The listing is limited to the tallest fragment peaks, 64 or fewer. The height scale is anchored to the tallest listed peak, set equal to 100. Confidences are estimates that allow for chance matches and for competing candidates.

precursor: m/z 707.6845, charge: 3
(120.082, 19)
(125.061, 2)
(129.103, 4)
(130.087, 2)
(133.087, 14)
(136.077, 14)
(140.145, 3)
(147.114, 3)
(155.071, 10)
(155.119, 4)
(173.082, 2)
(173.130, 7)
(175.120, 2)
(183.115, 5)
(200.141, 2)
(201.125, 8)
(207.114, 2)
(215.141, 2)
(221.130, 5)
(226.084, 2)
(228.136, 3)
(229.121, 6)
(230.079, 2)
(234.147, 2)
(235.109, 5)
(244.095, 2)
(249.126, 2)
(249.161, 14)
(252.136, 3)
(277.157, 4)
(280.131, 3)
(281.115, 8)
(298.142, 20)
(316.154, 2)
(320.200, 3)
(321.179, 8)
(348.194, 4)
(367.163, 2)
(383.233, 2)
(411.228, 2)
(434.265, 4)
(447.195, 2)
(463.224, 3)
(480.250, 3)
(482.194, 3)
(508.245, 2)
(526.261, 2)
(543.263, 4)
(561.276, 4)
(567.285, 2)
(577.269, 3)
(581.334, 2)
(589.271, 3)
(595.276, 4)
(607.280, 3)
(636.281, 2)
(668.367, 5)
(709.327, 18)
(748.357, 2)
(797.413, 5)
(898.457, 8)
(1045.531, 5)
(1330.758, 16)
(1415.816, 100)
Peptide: YIENLDNITFTESFLSSK
How sure: 99%
Modified residues: none
Formula: C96H145N21O33
Calculated mass: 2120.0314 Da
Explained intensity: 25%
Bonds covered: 11 of 17
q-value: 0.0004
Taxon: Homo sapiens
Peak identities: 147.114 -> y_1 +K; 234.147 -> y_2 +S; 321.179 -> y_3 +S; 434.265 -> y_4 +L; 581.334 -> y_5 +F; 668.367 -> y_6 +S; 797.413 -> y_7 +E; 898.457 -> y_8 +T; 1045.531 -> y_9 +F; 277.157 -> b_2 +YI; 748.357 -> b_6; 129.103 -> y_1-H2O; 130.087 -> y_1-NH3; 249.161 -> a_2; 348.194 -> int(SFL); 120.082 -> imm F; 136.077 -> imm Y

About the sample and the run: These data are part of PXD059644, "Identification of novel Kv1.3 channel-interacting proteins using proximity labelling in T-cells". Species: Homo sapiens. Cells labelled with 200 µM biotin for 1 h, lysed in 8 M urea; streptavidin affinity purification or bulk lysate; trypsin/LysC digestion, HLB desalting; Evosep LC (30 samples/day), Q Exactive Plus, label-free DDA. Experimental condition: strain: Jurkat clone E6-1; material: cells; medium: RPMI-1640 with 10% FBS. Digestion of the proteins employed trypsin. These are deconvoluted peaks, so an ion of higher charge, the precursor included, can appear at its 1+ m/z.